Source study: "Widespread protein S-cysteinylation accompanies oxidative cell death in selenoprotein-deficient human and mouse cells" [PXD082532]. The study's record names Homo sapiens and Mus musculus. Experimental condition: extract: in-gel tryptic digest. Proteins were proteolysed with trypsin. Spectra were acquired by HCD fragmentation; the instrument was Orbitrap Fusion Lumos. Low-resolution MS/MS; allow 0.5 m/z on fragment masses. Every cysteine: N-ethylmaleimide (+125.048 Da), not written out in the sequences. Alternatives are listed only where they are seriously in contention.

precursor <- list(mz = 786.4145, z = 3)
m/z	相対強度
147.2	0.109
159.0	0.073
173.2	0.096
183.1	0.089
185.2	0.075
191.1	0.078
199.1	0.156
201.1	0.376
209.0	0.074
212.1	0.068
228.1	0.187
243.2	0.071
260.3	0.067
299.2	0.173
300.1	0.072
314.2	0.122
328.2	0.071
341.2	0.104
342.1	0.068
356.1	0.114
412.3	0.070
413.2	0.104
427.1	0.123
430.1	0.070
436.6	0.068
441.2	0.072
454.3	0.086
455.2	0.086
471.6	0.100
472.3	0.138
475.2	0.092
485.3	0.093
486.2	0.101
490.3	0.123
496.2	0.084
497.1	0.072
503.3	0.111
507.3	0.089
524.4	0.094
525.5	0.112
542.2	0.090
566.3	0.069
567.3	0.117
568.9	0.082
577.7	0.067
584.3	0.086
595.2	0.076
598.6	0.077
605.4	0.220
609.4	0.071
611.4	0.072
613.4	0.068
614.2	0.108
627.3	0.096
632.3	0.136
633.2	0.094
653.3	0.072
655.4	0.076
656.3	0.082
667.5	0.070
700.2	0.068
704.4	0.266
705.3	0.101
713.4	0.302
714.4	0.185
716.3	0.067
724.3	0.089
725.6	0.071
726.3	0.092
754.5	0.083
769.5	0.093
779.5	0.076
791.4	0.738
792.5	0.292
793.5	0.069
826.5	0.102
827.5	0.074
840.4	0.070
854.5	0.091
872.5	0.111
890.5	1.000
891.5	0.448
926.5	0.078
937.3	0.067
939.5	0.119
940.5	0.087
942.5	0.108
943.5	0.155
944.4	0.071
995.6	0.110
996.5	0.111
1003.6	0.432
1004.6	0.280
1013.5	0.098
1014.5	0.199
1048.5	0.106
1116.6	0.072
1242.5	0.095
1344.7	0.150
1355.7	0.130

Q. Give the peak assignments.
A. y8 (890.5); y7 (791.4); y8 M+1 (891.5); y9 (1003.6); y7 M+1 (792.5); y9 M+1 (1004.6); y6 (704.4); y5 (605.4); b2 (228.1); b3 (299.2); y11 (1344.7); y4-H2O (472.3); y4 (490.3); b6-NH3 (567.3); y8-H2O (872.5); b11-H2O (995.6); y1 (147.2); b10 (942.5); y6 M+1 (705.3); b11 (1013.5); a5 (485.3); b8-H2O (724.3); b11++ (507.3); b6 (584.3); b5-NH3 (496.2); b7 (655.4); y10 (1116.6); y2-NH3 (243.2); b4 (412.3); b6-H2O (566.3); y2 (260.3)

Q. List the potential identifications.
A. INALTAASEAACLIVSVDETIK
How sure: 0.99

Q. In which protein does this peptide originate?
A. T-complex protein 1 subunit eta (CCT7, Q99832, Homo sapiens), residues 500 to 521 (not unique: other genes encoding it, 1).

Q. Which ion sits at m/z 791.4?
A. Peak m/z 791.4 -> y7: the last 7 residues (SVDETIK), charge 1+.

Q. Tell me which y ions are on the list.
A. y1, y2, y4, y5, y6, y7, y8, y9, y10 and y11.

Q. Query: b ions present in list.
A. b2, b3, b4, b6, b7, b10 and b11.